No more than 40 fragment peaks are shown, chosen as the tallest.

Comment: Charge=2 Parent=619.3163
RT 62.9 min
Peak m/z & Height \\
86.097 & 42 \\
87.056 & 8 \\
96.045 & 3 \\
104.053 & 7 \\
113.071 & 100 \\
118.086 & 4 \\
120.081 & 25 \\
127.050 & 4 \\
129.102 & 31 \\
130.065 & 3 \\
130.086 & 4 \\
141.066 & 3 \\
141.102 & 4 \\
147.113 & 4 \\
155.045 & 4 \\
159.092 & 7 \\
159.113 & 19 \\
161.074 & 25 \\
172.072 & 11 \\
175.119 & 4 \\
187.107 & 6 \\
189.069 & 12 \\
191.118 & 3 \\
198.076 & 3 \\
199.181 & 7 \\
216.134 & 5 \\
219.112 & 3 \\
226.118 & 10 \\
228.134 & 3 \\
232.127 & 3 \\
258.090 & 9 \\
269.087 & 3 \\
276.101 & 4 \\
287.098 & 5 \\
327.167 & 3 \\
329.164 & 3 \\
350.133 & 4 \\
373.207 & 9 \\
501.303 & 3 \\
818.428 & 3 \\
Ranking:
1. SKEMFVLNGNV: 90%
Modified residues: none
Calculated mass: 1236.6173 Da
Explained intensity: 24%
Bonds covered: 3 of 10
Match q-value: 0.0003
Protein: Acceptor oxidoreductase, alpha subunit (BG04_1031, A0A0B6ARH1)
Organism: Priestia megaterium
Residues whose order the peaks leave open: S1-K2, E3-G9
Matched peaks: 86.097 is Imm-L/I, 87.056 is Imm-N, 104.053 is Imm-M, 118.086 is y1, 120.081 is Imm-F, 216.134 is b2, 232.127 is y2, 327.167 is b3-H2O, 818.428 is b7-NH3

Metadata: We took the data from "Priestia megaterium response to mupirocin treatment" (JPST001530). Taxonomy: Priestia megaterium NBRC 15308 = ATCC 14581. Proteins were subjected to digestion with trypsin. Acquisition was done on Q Exactive.